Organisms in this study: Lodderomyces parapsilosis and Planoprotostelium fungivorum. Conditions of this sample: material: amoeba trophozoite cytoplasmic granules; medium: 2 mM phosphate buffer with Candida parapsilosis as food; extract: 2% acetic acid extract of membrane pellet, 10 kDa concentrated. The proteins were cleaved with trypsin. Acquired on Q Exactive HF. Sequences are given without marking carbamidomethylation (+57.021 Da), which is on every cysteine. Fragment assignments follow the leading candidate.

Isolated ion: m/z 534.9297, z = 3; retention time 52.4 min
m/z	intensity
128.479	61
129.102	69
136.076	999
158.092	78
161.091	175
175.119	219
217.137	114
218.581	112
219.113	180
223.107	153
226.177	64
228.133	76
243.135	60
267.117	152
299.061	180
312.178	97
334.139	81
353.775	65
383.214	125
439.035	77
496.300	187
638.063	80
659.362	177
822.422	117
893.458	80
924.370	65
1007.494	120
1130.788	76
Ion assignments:
175.119: y1 +R
312.178: y2 +H
383.214: y3 +A
496.300: y4 +L
659.362: y5 +Y
822.422: y6 +Y
893.458: y7 +A
1007.494: y8 +N
158.092: y1-NH3
334.139: b3-H2O
161.091: a2
228.133: internal LN
136.076: immonium Y
Assignment: TSYMLNAYYLAHR 0.99
Chemical formula: C73H107N19O20S
Calculated monoisotopic mass: 1601.7660 Da
Explained intensity: 63%
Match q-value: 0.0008
From protein: X8 domain-containing protein (PROFUN_08340, A0A2P6NI47)
Residues: 913-925
Neutral mass: 1601.767 Da
Residues the ladder does not order: T1-L5